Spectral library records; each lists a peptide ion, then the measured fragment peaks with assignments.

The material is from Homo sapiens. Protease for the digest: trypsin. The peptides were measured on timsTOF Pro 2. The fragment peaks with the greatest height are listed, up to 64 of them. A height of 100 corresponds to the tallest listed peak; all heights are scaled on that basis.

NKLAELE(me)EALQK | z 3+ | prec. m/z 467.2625
> 731.392 100 "y6+"
> 588.334 81 "y5+"
> 669.390 69 "b6+"
> 556.302 58 "b5+"
> 718.421 43
> 570.315 40 "y5-H2O+"
> 713.384 29 "y6-H2O+"
> 699.363 26
> 621.367 25
> 583.338 23
> 812.457 22 "b7+"
> 2000.498 19
> 459.289 18 "y4+"
> 1439.654 15
> 610.311 15
> 341.190 15
> 445.249 15
> 257.159 15 "y2-H2O+"
> 552.295 15
> 794.439 14 "b7-H2O+"
> 564.338 13
> 644.311 13
> 593.319 13
> 855.491 12
> 443.197 11
> 1196.594 11
> 692.940 11
> 388.256 11 "y3+"
> 641.395 11 "a6+"
> 356.242 11
> 331.189 11
> 504.246 11
> 757.905 11
> 810.384 10
> 851.353 10
> 600.802 10
> 354.198 10
> 941.507 10 "b8+"
> 764.311 10
> 368.206 10
> 540.285 9
> 653.358 9
> 457.253 9
> 381.679 9
> 381.230 9
> 639.267 8
> 425.232 8
> 534.346 8
> 606.347 8
> 275.171 8 "y2+"
> 625.388 8
> 671.377 8
> 612.313 8
> 729.465 8
> 495.325 8
> 945.538 8
> 684.341 8
> 897.472 7
> 683.398 7
> 681.360 7
> 643.826 7
> 635.446 7
> 906.518 7
> 415.217 7
Certainty: good